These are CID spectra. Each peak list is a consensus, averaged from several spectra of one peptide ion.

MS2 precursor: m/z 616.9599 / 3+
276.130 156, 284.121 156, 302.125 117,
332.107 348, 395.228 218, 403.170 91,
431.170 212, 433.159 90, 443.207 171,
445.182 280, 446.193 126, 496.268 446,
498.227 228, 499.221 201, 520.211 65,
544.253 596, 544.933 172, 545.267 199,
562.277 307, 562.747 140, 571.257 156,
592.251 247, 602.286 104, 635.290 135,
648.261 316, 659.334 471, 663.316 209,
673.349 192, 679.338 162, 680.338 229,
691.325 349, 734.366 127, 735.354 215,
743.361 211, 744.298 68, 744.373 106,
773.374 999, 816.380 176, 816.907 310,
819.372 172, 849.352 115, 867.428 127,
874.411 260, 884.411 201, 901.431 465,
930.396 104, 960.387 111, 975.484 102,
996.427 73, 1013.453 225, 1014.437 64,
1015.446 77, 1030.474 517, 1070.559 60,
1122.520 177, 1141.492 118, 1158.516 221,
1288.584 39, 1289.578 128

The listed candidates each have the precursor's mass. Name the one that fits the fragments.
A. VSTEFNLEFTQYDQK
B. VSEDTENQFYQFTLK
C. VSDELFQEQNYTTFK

Choice C (VSDELFQEQNYTTFK).

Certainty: firm
Ions assigned: 773.374 (y(6)), 544.253 (b(5)), 1030.474 (y(8)), 659.334 (y(5)), 901.431 (y(7)), 496.268 (y(4)), 691.325 (b(6)), 332.107 (int(SDE)), 445.182 (int(SDEL)), 1013.453 (y(8)-NH3), 1158.516 (y(9)), 395.228 (y(3)), 431.170 (b(4)), 663.316 (a(6)), 884.411 (y(7)-NH3), 819.372 (b(7)), 276.130 (int(FQ)), 284.121 (b(3)-H2O), 571.257 (y(9)-NH3(2+)), 446.193 (int(SDEL) M+1), 1141.492 (y(9)-NH3), 302.125 (b(3)), 930.396 (b(8)-H2O), 1288.584 (y(10)-NH3)